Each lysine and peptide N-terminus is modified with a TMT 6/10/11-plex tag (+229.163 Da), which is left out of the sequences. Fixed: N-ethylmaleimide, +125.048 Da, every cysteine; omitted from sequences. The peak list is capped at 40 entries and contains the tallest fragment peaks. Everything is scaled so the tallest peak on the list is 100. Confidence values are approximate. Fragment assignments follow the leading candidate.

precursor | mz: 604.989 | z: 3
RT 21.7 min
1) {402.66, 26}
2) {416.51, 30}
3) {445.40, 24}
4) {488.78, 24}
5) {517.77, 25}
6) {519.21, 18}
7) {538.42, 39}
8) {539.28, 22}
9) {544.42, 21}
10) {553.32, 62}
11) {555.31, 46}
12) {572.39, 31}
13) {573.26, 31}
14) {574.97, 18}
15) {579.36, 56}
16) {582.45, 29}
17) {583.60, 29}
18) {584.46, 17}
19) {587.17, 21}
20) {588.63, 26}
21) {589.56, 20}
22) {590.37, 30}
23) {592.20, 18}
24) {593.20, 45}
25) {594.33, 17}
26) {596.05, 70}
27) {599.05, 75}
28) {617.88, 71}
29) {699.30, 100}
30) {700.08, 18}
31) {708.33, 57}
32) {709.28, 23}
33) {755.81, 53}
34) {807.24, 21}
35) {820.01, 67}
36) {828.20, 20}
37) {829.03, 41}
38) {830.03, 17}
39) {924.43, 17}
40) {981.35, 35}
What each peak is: 416.51 -> y_3 | 579.36 -> y_4 | 708.33 -> y_5 | 924.43 -> y_7 | 981.35 -> y_8 | 572.39 -> b_3 | 488.78 -> b_7^2+ | 553.32 -> b_8^2+ | 617.88 -> b_9^2+ | 699.30 -> b_10^2+ | 755.81 -> b_11^2+ | 820.01 -> b_12^2+ | 445.40 -> b_6^2+ or a_2 | 544.42 -> a_3 or b_8-H2O^2+ | 599.05 -> precursor-H2O^3+ | 709.28 -> y_5 M+1
Sequence: RSVPYGSEEYLQR (0.99)
Modified residues: only the fixed ones; Calculated monoisotopic mass: 1811.9369 Da; Share of listed intensity explained: 53%; Bonds covered: 9 of 12; Source protein: AarF domain-containing protein kinase 1 (Adck1, Q9D0L4); Residues: 58-70; Taxon: Mus musculus; Stretches of unproven order: R1-V3, P4-Y5

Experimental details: The sample comes from Mus musculus. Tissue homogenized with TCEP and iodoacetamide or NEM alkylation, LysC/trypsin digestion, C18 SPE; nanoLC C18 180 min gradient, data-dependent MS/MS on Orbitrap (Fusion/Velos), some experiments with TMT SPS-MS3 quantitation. The protease here was trypsin. Fragmentation: CID; instrument: LTQ Orbitrap Velos. Low-resolution MS/MS; allow 0.5 m/z on fragment masses.